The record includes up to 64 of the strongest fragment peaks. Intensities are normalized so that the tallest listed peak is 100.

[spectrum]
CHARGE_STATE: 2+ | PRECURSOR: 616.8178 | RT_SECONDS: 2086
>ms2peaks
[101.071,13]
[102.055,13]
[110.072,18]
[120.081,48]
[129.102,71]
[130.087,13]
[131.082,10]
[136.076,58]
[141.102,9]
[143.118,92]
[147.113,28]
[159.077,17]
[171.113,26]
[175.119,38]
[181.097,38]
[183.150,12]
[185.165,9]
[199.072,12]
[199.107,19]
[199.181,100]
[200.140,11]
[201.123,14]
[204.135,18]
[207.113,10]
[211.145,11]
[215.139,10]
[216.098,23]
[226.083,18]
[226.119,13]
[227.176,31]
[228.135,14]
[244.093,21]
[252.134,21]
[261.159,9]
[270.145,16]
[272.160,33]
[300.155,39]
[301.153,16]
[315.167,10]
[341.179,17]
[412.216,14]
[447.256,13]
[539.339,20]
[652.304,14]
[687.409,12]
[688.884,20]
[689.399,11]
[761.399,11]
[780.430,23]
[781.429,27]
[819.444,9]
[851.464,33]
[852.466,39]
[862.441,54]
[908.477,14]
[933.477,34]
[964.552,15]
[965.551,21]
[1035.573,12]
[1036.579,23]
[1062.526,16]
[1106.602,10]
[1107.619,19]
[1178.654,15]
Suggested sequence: [Carbamidomethyl]-LEAPLTFNDR, 80%
Precursor neutral mass: 1231.621 Da
Assigned peaks: 102.055 = Imm-E, 120.081 = Imm-F, 143.118 = a1, 171.113 = b1, 175.119 = y1, 272.160 = a2, 300.155 = b2, 652.304 = y5, 862.441 = y7, 933.477 = y8, 1062.526 = y9

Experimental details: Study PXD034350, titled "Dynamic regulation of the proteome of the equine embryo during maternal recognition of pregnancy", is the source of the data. Sample source (organism): Equus caballus. Digestion enzyme: trypsin. Fragmentation by HCD; spectra measured on Q Exactive HF.